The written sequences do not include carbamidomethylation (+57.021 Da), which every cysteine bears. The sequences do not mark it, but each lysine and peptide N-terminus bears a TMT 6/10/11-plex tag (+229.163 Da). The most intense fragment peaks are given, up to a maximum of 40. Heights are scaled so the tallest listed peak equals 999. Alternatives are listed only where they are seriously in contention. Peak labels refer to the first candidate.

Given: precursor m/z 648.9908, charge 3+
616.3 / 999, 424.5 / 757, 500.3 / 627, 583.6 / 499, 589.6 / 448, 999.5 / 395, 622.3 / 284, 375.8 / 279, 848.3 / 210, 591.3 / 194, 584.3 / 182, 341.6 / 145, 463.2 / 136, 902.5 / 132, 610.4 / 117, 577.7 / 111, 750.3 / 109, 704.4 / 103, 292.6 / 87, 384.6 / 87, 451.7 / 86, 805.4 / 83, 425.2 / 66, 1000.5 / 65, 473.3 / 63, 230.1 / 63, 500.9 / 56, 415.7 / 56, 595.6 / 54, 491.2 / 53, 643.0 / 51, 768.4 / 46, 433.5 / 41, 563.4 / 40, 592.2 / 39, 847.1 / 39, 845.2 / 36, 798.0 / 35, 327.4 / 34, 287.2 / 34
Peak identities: y2 +SK = 463.2, y3 +Q = 591.3, y4 +I = 704.4, y5 +T = 805.4, y6 +P = 902.5, y6^2 = 451.7, y7 +P = 999.5, y7^2 = 500.3, y8^2 +S[Phospho] = 583.6, y7-H2O^2 = 491.2, b3-H3PO4 = 584.3, b3-H3PO4^2 = 292.6, b5-H3PO4 = 848.3, b5-H3PO4^2 = 424.5, b6-H3PO4^2 = 473.3, b3^2 or b4-H3PO4^2 = 341.6, p-H3PO4^3 = 616.3, p-H2O^3 = 643.0, y3+i = 592.2, y7+i = 1000.5
Best hit: ERS[Phospho]PS[Phospho]PPTIQSK
Probability: 99%
Mods: phosphorylation on S3 and phosphorylation on S5
Formula: C72[13C]8H137N19[15N]2O30P2
Monoisotopic mass: 1943.9525 Da
Error: -1.0 ppm
Explained intensity: 71%
Backbone bonds with an ion: 7 of 11
Protein: Genetic suppressor element 1 (GSE1, Q14687)
Taxon: Homo sapiens
Observed mass: 1943.951 Da

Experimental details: Species: Homo sapiens. Sample details: material: liver biopsy; clinical group: chronic hepatitis C virus infection; treatment: before and after direct-acting antiviral therapy mixed in TMT plex. These spectra were measured on Orbitrap Fusion. Fragment masses are of low resolution, good to about 0.5 m/z.